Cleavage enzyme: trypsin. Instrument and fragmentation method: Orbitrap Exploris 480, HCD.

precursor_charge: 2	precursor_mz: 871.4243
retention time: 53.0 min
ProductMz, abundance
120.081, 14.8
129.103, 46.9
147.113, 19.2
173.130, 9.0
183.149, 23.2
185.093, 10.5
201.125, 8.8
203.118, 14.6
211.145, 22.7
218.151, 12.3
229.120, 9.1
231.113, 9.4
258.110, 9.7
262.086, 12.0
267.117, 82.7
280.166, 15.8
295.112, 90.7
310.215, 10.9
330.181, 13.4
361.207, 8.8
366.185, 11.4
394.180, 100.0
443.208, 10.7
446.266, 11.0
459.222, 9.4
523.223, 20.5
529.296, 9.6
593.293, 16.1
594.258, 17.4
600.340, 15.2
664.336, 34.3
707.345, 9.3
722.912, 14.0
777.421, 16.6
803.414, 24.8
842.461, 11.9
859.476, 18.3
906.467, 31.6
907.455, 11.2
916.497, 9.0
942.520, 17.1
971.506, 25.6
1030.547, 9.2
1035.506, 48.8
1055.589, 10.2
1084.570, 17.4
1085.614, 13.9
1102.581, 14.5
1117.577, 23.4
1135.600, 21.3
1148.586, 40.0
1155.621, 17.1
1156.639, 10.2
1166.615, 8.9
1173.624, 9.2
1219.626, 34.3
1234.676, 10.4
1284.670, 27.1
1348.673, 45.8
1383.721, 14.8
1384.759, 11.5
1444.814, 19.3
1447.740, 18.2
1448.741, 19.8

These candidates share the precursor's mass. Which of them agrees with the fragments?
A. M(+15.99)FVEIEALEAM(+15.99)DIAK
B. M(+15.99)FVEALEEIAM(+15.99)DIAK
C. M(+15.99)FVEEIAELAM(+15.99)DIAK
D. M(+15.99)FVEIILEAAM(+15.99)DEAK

M(+15.99)FVEALEEIAM(+15.99)DIAK, labeled B.

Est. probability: 0.99
Assignments: 120.081: immonium F, 129.103: y1-H2O, 147.113: y1, 201.125: y2-NH3, 218.151: y2, 229.120: int. VE, 231.113: b2-CH4SO, 267.117: a2, 295.112: b2, 330.181: b3-CH4SO, 366.185: a3, 394.180: b3, 446.266: y4, 459.222: b4-CH4SO, 523.223: b4, 529.296: y5-CH4SO, 593.293: y5, 594.258: b5, 600.340: y6-CH4SO, 664.336: y6, 707.345: b6, 777.421: y7, 842.461: y8-CH4SO, 906.467: y8, 971.506: y9-CH4SO, 1035.506: y9, 1148.586: y10, 1155.621: y11-CH4SO, 1219.626: y11, 1284.670: y12-CH4SO, 1348.673: y12, 1447.740: y13, 1448.741: y13 13C
Looks chimeric with: MKLMEPVILAGEALSNIDVDIDVK/3 at m/z 871.80, with 361.207: y3, 803.414: y7, 916.497: y8, 942.520: b8, 1030.547: y9, 1117.577: y10